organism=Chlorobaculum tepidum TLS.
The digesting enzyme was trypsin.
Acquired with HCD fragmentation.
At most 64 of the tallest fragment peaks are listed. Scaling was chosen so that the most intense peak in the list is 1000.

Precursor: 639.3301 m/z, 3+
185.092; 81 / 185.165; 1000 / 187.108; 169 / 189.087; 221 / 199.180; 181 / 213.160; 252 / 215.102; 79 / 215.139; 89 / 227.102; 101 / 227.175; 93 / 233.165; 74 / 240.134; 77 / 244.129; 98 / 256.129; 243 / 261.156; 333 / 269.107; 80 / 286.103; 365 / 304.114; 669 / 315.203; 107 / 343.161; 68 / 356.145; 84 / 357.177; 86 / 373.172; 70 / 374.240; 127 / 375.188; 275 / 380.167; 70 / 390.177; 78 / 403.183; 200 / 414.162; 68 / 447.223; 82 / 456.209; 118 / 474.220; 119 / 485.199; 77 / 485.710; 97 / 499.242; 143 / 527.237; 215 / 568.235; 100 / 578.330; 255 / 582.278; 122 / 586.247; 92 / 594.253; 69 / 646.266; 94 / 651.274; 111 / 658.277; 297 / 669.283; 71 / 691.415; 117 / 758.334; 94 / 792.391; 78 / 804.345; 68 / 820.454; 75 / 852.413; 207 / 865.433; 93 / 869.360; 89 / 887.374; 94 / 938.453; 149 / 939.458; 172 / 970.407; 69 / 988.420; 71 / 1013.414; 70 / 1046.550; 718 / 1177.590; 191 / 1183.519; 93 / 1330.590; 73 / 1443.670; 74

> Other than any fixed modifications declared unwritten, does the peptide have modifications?
Negative.

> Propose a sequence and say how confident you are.
VIFNQHMPEEIGFINK (prob. 0.99)

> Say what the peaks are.
185.165 is a2, 213.160 is b2, 244.129 is y2-17, 261.156 is y2, 356.145 is internal PEE, 374.240 is y3, 380.167 is internal NQH, 390.177 is internal FNQ, 447.223 is internal EIGF, 527.237 is internal FNQH, 578.330 is y5, 691.415 is y6, 820.454 is y7, 852.413 is y14^2, 1046.550 is y9, 1177.590 is y10

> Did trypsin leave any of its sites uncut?
No missed sites.

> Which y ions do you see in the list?
y2, y3, y5, y6, y7, y9, y10 and y14.

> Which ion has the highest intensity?
m/z 185.165 = a2; the first 2 residues (VI), charge 1+, minus CO.

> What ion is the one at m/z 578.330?
Peak m/z 578.330 -> y5: the last 5 residues (GFINK), charge 1+.